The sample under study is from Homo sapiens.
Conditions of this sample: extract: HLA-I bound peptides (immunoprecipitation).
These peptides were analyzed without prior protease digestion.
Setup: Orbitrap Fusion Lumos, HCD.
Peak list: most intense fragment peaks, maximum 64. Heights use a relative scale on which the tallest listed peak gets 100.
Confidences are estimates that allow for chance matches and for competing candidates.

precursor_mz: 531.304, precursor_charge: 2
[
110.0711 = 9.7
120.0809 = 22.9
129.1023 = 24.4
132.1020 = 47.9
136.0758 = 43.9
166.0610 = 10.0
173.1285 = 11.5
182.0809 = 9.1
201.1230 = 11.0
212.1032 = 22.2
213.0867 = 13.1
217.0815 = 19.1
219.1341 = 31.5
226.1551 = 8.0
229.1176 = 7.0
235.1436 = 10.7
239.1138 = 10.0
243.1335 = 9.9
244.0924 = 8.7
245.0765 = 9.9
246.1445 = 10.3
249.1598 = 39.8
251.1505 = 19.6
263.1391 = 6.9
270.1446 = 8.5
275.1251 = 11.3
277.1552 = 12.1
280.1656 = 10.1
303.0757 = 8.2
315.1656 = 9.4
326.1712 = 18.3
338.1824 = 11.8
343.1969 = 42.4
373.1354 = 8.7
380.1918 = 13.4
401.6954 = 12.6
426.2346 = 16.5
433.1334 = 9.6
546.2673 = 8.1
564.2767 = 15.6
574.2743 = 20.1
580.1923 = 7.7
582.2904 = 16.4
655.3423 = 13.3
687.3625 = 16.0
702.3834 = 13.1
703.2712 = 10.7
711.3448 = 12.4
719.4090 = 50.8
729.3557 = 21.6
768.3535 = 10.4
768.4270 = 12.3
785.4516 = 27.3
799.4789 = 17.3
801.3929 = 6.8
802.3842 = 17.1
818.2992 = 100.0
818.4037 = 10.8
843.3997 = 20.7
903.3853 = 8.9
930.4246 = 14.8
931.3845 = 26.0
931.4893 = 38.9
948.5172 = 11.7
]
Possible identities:
#1 LYKSLNPNL | 0.99
PTMs: none; Formula: C49H80N12O14; Cleavages seen: 5 of 8; Observed mass: 1060.593 Da; Residues whose order the peaks leave open: K3-N6
Marked peaks: 719.4090 -> b6 | 132.1020 -> y1 | 136.0758 -> imm(Y) | 343.1969 -> y3 | 249.1598 -> a2 | 931.4893 -> y8-17 | 785.4516 -> y7 | 326.1712 -> y3-17 | 702.3834 -> b6-17 | 768.4270 -> y7-17 | 277.1552 -> b2 | 948.5172 -> y8 | 246.1445 -> y2 | 315.1656 -> internal SLN | 229.1176 -> y2-17